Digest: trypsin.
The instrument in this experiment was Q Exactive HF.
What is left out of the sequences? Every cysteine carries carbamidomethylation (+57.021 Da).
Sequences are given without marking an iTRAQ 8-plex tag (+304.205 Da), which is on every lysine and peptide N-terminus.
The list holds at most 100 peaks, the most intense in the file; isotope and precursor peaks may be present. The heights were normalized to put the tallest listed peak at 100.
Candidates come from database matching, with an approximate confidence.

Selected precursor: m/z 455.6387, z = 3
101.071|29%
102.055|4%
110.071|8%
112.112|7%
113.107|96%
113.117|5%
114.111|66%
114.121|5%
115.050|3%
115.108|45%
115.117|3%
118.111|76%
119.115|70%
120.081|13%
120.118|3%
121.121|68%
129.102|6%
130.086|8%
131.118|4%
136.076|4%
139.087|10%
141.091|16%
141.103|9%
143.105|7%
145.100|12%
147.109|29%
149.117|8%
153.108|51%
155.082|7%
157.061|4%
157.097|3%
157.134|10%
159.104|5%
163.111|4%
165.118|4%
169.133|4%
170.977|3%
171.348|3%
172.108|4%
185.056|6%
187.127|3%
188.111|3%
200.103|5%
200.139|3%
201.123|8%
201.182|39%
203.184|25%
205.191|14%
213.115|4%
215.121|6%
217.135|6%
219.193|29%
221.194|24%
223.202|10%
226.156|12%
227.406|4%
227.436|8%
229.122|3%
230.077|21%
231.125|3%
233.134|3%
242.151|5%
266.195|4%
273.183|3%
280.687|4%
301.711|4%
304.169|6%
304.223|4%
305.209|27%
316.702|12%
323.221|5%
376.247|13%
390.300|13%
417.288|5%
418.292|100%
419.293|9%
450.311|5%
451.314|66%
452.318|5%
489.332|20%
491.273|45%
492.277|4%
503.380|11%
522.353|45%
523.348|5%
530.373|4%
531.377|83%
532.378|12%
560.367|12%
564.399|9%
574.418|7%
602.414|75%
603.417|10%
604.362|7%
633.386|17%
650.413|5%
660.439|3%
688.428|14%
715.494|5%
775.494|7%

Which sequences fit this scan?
{"LLAIQAK": 0.98}

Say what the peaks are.
m/z 101.071: imm. Q
m/z 113.107: tag reporter
m/z 113.117: tag reporter
m/z 114.111: tag reporter
m/z 114.121: tag reporter
m/z 115.108: tag reporter
m/z 115.117: tag reporter
m/z 118.111: tag reporter
m/z 119.115: tag reporter
m/z 120.118: tag reporter
m/z 121.121: tag reporter
m/z 305.209: intact tag
m/z 390.300: a1
m/z 418.292: b1
m/z 419.293: b1 M+1
m/z 451.314: y1
m/z 452.318: y1 M+1
m/z 503.380: a2
m/z 522.353: y2
m/z 531.377: b2
m/z 532.378: b2 M+1
m/z 574.418: a3
m/z 602.414: b3
m/z 603.417: b3 M+1
m/z 633.386: y3-NH3
m/z 650.413: y3
m/z 715.494: b4

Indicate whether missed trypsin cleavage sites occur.
None present.

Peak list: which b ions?
b1, b2, b3 and b4.

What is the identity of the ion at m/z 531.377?
The peak at m/z 531.377 is b2: the first 2 residues (LL), charge 1+.

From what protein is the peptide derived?
Tyrosine-protein kinase BAZ1B (BAZ1B, A0A452F8I4), residues 847 to 853; number of other genes with the same peptide: 3.